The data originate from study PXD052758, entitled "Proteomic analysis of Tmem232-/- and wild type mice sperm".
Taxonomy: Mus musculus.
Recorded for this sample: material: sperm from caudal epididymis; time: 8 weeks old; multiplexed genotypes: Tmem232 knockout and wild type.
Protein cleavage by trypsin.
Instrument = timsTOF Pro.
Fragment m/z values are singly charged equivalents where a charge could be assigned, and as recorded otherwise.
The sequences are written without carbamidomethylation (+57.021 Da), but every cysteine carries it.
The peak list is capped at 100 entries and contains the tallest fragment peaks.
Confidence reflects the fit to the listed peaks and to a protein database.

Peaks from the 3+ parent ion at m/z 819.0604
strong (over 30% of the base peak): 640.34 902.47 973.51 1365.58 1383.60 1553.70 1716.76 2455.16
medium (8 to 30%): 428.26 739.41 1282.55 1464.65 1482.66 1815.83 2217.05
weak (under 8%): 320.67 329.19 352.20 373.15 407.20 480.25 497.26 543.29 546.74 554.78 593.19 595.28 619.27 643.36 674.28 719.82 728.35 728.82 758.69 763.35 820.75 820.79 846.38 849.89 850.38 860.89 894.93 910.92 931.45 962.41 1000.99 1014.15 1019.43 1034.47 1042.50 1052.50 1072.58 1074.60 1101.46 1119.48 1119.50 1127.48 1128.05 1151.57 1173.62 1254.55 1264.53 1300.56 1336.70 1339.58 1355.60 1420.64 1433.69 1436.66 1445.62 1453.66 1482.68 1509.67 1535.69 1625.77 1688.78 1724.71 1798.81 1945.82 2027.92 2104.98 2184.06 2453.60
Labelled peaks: y3 +PGR = 329.19, y4 +V = 428.26, y5 +D = 543.29, y6 +P = 640.34, y6^2 = 320.67, y7 +V = 739.41, y8 +Y = 902.47, y9 +A = 973.51, y10 +V = 1072.58, y11 +T = 1173.62, y12 +Y = 1336.70, y19^2 = 1052.50, y20 +I = 2217.05, b3 +THI = 352.20, b4 +Q = 480.25, b5 +D = 595.28, b7 +NH = 846.38, b10 +DGT = 1119.48, b11 +Y = 1282.55, b12 +T = 1383.60, b13 +V = 1482.66, b14 +A = 1553.70, b15 +Y = 1716.76, b16 +V = 1815.83, b18 +PD = 2027.92, b10-18 = 1101.46, b11-18 = 1264.53, b12-18 = 1365.58, b13-18 = 1464.65, b14-18 = 1535.69, b15-18^2 = 849.89, b15-17^2 = 850.38, b16-17 = 1798.81, a11 = 1254.55, a12 = 1355.60, parent = 2455.16
Peptide matches:
1. THIQDNHDGTYTVAYVPDVPGR (near certain, 99%)
Mods: none
Formula: C107H159N31O36
Calculated mass: 2454.1564 Da
Precursor mass error: +1.2 ppm
Matched intensity: 88%
Bond coverage: 15 of 21
Source protein: Filamin-A (Flna, Q8BTM8)
Location: 1594-1615
Measured neutral mass: 2454.159 Da
Residues the ladder does not order: T1-H2, N6-H7, D8-T10, P20-R22